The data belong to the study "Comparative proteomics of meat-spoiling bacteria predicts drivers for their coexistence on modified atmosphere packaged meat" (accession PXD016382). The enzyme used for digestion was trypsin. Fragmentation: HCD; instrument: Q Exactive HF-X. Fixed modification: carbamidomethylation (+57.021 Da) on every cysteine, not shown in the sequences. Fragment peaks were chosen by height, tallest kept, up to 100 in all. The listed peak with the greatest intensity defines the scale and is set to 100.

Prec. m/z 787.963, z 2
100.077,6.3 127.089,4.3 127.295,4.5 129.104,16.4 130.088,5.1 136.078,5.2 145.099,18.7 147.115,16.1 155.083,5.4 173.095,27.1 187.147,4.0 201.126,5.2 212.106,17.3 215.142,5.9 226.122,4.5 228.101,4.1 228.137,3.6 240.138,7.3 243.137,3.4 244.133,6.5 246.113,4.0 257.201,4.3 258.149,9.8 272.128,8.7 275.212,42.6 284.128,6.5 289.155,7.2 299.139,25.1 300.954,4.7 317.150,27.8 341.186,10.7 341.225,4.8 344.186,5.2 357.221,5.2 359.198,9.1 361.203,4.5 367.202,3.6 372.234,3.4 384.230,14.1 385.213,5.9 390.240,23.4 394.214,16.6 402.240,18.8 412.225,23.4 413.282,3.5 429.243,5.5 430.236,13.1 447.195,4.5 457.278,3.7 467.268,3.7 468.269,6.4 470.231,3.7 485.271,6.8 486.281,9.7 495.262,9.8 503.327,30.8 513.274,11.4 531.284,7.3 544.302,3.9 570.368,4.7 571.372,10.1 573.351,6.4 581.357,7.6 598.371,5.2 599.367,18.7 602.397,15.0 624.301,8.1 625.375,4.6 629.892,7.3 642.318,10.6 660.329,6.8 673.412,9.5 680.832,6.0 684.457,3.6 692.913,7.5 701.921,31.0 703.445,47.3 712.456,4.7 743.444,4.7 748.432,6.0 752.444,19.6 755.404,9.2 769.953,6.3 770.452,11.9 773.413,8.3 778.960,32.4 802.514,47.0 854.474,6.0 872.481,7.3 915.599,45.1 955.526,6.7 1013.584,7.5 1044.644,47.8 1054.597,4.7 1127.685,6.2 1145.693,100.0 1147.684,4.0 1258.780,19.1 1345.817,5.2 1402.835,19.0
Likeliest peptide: ATGSLTELVTVLDKK (99%)
Mods: none | Monoisotopic mass: 1573.8927 Da | Share of listed intensity explained: 78% | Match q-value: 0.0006 | Protein's organism: Carnobacterium divergens | Observed mass: 1573.911 Da | Specificity: one end was not made by the enzyme | Order not shown by the fragments: none
Annotation:
y1 +K	147.115
y2 +K	275.212
y3 +D	390.240
y4 +L	503.327
y5 +V	602.397
y6 +T	703.445
y7 +V	802.514
y8 +L	915.599
y9 +E	1044.644
y10 +T	1145.693
y10(2+)	573.351
y11 +L	1258.780
y11(2+)	629.892
y12 +S	1345.817
y12(2+)	673.412
y13 +G	1402.835
y13(2+)	701.921
y14(2+) +T	752.444
b2 +AT	173.095
b4 +GS	317.150
b5 +L	430.236
b6 +T	531.284
b7 +E	660.329
b8 +L	773.413
b9 +V	872.481
y1-H2O	129.104
y1-NH3	130.088
y2-H2O	257.201
y10-H2O	1127.685
y13-H2O(2+)	692.913
y14-H2O(2+)	743.444
b2-H2O	155.083
b3-H2O	212.106
b4-H2O	299.139
b5-H2O	412.225
b6-H2O	513.274
b7-H2O	642.318
b8-H2O	755.404
b9-H2O	854.474
b10-H2O	955.526
b11-H2O	1054.597
a2	145.099
a4	289.155
a5	402.240
parent-H2O(2+)	778.960
internal LT-CO	187.147
internal SL	201.126
internal LT	215.142
internal TGS-H2O	228.101
internal GSL-H2O	240.138
internal EL	243.137
internal DK	244.133
internal TGS	246.113
internal GSL	258.149
internal LTE	344.186
internal LDK	357.221
internal TGSL	359.198
internal LVTV	413.282
internal TVLD	429.243